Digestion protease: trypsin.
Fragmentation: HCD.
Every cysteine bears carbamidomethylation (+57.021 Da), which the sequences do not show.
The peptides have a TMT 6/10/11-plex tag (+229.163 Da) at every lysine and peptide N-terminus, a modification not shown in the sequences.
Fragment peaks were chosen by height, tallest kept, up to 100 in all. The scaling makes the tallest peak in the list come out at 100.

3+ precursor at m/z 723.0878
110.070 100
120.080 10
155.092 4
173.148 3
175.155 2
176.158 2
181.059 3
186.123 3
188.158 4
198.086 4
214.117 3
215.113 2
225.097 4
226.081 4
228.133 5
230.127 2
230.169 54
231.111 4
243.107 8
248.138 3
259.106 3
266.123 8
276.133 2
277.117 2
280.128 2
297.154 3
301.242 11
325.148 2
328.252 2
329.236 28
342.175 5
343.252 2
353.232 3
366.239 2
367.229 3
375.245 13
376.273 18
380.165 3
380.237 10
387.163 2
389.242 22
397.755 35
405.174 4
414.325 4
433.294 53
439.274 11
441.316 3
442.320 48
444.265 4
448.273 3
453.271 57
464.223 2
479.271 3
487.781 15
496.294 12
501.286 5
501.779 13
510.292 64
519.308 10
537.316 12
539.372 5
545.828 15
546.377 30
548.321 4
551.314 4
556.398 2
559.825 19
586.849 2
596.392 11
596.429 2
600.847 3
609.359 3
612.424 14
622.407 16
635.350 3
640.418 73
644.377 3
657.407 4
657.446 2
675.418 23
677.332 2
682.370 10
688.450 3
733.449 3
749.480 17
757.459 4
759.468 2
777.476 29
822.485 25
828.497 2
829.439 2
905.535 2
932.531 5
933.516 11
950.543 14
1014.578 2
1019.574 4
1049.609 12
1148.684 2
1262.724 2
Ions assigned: 376.27 -> y1 | 433.29 -> y2 | 546.38 -> y3 | 675.42 -> y4 | 822.49 -> y5 | 950.54 -> y6 | 1049.61 -> y7 | 1148.68 -> y8 | 1262.72 -> y9 | 329.24 -> b1 | 442.32 -> b2 | 539.37 -> b3 | 640.42 -> b4 | 777.48 -> b5 | 389.24 -> b5^2 | 905.54 -> b6 | 453.27 -> b6^2 | 1019.57 -> b7 | 510.29 -> b7^2 | 559.83 -> b8^2 | 609.36 -> b9^2 | 657.41 -> y4-H2O | 932.53 -> y6-H2O | 933.52 -> y6-NH3 | 622.41 -> b4-H2O | 759.47 -> b5-H2O | 380.24 -> b5-H2O^2 | 444.27 -> b6-H2O^2 | 501.29 -> b7-H2O^2 | 501.78 -> b7-NH3^2 | 551.31 -> b8-NH3^2 | 600.85 -> b9-NH3^2 | 301.24 -> a1 | 414.33 -> a2 | 612.42 -> a4 | 749.48 -> a5 | 186.12 -> int. NV-CO | 214.12 -> int. NV | 215.11 -> int. QN-CO | 228.13 -> int. VQ | 243.11 -> int. QN | 248.14 -> int. QF-CO | 259.11 -> int. FE-H2O | 266.12 -> int. HQ | 276.13 -> int. QF | 277.12 -> int. FE | 342.18 -> int. QNV | 380.17 -> int. HQN | 387.16 -> int. QFE-H2O | 405.17 -> int. QFE | 464.22 -> int. PTHQ | 677.33 -> int. PTHQNV | 110.07 -> Imm-H | 120.08 -> Imm-F | 230.17 -> tag ion
Matches:
#1 VLPTHQNVVQFELGK (prob. 0.99)
Elemental formula: C94[13C]8H165N23[15N]2O26 | Calculated monoisotopic mass: 2166.2567 Da | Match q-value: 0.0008 | Precursor neutral mass: 2166.242 Da | Cleavage: one end was not made by the enzyme